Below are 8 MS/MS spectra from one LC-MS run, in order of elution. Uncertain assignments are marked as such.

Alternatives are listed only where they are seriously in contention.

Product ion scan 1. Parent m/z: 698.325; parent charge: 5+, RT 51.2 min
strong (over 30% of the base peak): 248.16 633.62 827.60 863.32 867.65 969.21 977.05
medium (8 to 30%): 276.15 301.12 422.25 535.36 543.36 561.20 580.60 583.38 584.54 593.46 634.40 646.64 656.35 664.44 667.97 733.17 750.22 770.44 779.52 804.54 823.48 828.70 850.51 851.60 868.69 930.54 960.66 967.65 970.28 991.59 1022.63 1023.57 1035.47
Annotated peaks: y3 +SC[Carbamidomethyl]R at 422.25, y4 +L at 535.36, y5 +E at 664.44, y7 +SV at 850.51, y9 +GD at 1022.63, y10(2+) +H at 580.60, y14(2+) at 827.60, y17(2+) +PSV at 969.21, y17(3+) at 646.64, b2 +TC[Propionamide] at 276.15, b5-18 at 543.36, a2 at 248.16
Ranked matches:
  TC[Propionamide]GDIPDLDHGDIKPSVPPYHHGDSVELSC[Carbamidomethyl]R, probability 40%
  something else, probability 60%
Neutral mass: 3486.589 Da

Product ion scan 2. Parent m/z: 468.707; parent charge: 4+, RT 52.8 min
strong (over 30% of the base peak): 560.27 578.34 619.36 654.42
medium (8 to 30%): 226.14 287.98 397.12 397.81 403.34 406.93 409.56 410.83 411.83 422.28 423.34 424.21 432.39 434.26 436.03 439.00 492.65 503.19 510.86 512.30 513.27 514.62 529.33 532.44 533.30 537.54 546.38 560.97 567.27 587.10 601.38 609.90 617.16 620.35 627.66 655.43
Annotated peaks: no assignments
Ranked matches: not identified
Neutral mass: 1870.799 Da

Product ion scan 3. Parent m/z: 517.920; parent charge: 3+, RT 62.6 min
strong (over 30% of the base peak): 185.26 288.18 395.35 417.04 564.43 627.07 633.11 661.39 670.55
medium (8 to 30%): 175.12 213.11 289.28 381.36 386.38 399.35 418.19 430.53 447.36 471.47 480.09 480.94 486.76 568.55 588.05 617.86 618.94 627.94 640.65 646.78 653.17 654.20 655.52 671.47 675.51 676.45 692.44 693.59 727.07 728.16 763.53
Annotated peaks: y1 +R at 175.12, y2 +L at 288.18, y3 +E at 417.04, y4 +F at 564.43, y5 +Q at 692.44, y6 +A at 763.53, y11(2+) at 627.07, y12(2+) +S at 670.55, y13(2+) +L at 727.07, b2 +VL at 213.11, b8(2+) at 395.35, b11(2+) +AQF at 568.55, b12(2+) +E at 633.11, y3-18 at 399.35, b8-18(2+) at 386.38, a2 at 185.26, y3+i at 418.19, y5+i at 693.59
Ranked matches:
  VLSPAGPEAQFELR and a calcium ion in place of two protons (+37.947 Da), position not fixed by the fragments, probability 90%
Neutral mass: 1550.738 Da

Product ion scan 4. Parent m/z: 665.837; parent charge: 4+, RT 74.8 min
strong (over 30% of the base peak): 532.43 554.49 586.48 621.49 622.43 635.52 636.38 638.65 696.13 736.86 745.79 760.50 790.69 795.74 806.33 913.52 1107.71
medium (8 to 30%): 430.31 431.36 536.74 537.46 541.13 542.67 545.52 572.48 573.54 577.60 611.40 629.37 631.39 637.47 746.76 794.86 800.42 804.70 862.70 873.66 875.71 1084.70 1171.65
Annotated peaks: y6 at 532.43, y8 +LD at 760.50, y9 +I at 873.66, y11 +PH at 1107.71, y11(2+) at 554.49, y14(2+) +AVL at 696.13, y15(2+) +V at 745.79, y16(2+) +V at 794.86, y18(3+) +LC[Carbamidomethyl] at 621.49, b8(2+) at 536.74, b9 +V at 1171.65, b9(2+) at 586.48, y7-18 at 629.37
Ranked matches:
  TC[Propionamide]EEHQLC[Carbamidomethyl]VVAVLPHILDTGAAGR, probability 35%
  something else, probability 65%
Neutral mass: 2659.319 Da

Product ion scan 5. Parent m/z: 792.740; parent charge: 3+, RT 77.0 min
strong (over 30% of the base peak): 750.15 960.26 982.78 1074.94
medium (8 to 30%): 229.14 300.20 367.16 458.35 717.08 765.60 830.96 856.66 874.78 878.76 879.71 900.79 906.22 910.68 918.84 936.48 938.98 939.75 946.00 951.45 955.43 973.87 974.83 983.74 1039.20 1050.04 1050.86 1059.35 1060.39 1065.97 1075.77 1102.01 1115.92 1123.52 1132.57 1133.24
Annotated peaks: y4 at 458.35, y15(2+) at 830.96, y16(2+) +S at 874.78, y17(2+) +E at 938.98, y18(2+) +S at 982.78, y19(2+) +I at 1039.20, y20(2+) +A at 1074.94, y20(3+) at 717.08, b2 +ID at 229.14, b3 +A at 300.20, b9 at 900.79, b14(2+) at 750.15, b18(2+) at 960.26, b20(2+) +PT at 1059.35, b21(2+) +I at 1115.92, y18-18(2+) at 973.87, y20-18(2+) at 1065.97, y8 or b17(2+) at 878.76
Ranked matches:
  IDAISESALASRFDVTGYPTIK with a sodium ion in place of a proton (+21.982 Da); the site is not settled, probability 90%
Neutral mass: 2375.198 Da

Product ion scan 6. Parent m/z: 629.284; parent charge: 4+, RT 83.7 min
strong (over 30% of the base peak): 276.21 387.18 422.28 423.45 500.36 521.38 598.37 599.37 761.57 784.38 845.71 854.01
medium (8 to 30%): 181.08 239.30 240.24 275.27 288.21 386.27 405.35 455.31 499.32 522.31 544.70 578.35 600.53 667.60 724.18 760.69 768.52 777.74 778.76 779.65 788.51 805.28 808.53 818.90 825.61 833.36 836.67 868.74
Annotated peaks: y2 +QK at 275.27, y3 +F at 422.28, y4 +V at 521.38, y6 +WT at 808.53, y12(2+) at 667.60, y13(2+) +I at 724.18, y14(2+) +E at 788.51, y15(2+) +C[Carbamidomethyl] at 868.74, b13(2+) at 768.52, b14(2+) +N at 825.61, b15(2+) +G at 854.01, b3-18 at 386.27, b3-17 at 387.18, b4-18 at 499.32, b5-18 at 598.37, b6 or y14-18(2+) at 779.65, y4+i at 522.31, b5-18+i at 599.37
Ranked matches:
  QQFLVYC[Carbamidomethyl]EIDGSGNGWTVFQK + a potassium ion in place of a proton (+37.956 Da) (site open), probability 40%
  something else, probability 60%
Neutral mass: 2513.107 Da

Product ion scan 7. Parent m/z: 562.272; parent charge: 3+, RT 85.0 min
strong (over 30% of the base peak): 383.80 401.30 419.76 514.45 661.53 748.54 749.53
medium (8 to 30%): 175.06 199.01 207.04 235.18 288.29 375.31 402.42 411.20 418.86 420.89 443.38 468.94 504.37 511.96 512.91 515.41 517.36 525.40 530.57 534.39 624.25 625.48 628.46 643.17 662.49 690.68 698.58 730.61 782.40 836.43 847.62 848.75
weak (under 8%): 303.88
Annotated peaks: no assignments
Ranked matches: no peptide assigned
Neutral mass: 1683.794 Da

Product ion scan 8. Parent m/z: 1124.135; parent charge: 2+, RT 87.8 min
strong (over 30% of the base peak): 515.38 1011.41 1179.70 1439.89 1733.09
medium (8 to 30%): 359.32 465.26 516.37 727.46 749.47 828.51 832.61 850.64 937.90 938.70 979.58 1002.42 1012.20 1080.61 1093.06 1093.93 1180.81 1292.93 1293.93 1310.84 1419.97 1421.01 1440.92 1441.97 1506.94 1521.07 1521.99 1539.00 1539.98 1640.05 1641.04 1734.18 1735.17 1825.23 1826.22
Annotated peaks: y3 +LVK at 359.32, y5 +GV at 515.38, y7 +PD at 727.46, y8 +T at 828.51, y9 +E[Cation:Na] at 979.58, y11 +SI at 1179.70, y12 +I at 1292.93, y13 +F at 1439.89, y14 +V at 1539.00, y15 +T at 1640.05, y17 +GQ at 1825.23, y19(2+) +PV at 1011.41, b13 at 1419.97, b14 +T at 1521.07, b16 +PD at 1733.09, y14-17 at 1521.99, y19-18(2+) at 1002.42, y5+i at 516.37, y11+i at 1180.81, b13+i at 1421.01, y13+i at 1440.92, y14+i at 1539.98, y15+i at 1641.04, b16+i at 1734.18, y17+i at 1826.22
Ranked matches:
  LLPVGQTVFISIETPDGVLVK and a sodium ion in place of a proton (+21.982 Da), position not fixed by the fragments, probability 90%
Neutral mass: 2246.255 Da

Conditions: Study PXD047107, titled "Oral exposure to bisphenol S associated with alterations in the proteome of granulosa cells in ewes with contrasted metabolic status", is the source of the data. The sample derives from Ovis aries. The study examines how chronic oral bisphenol S exposure (0 or 50 µg/kg/day) affects the granulosa cell proteome of ewes on restricted or well-fed diets, in a 2x2 design with 4 pooled biological replicates per group. Protein digestion was performed with trypsin. The measurements were made on LTQ Orbitrap Velos. Fragment m/z values are accurate only to about 0.5.